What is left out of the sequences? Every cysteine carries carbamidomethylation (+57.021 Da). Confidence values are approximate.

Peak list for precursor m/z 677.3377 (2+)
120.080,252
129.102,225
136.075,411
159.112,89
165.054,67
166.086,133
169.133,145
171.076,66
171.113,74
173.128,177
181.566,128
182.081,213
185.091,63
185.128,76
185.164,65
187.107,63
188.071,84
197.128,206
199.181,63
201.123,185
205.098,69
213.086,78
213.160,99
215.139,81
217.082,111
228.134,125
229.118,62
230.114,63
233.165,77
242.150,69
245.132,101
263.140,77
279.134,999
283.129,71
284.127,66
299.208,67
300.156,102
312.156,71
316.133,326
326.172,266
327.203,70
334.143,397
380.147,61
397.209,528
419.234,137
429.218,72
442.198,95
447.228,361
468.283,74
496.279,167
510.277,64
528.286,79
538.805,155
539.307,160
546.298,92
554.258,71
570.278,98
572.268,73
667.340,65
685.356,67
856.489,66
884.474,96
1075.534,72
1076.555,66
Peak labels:
| m/z | ion |
|---|---|
| 136.075 | imm. Y |
| 173.128 | a2 |
| 182.081 | y1 |
| 201.123 | b2 |
| 279.134 | y2 |
| 300.156 | LAD internal |
| 442.198 | y3 |
| 554.258 | b6-H2O |
| 572.268 | b6 |
| 667.340 | b7-H2O |
| 685.356 | b7 |
| 1075.534 | b10 |
Candidate: SLADQGIINYPY (confident)
Modifications: none; Calculated monoisotopic mass: 1352.6612 Da; Precursor error: -0.3 ppm; Share of listed intensity explained: 28%; Backbone bonds with an ion: 6 of 11; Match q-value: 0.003; Measured neutral mass: 1352.661 Da; Specificity: one end was not made by the enzyme; Residues whose order the peaks leave open: S1-L2, A3-G6, I8-N9

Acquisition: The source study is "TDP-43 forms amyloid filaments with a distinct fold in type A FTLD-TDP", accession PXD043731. Taxonomy: Homo sapiens. The peptides result from digestion with chymotrypsin. MS2 spectra: HCD, acquired on Orbitrap Eclipse.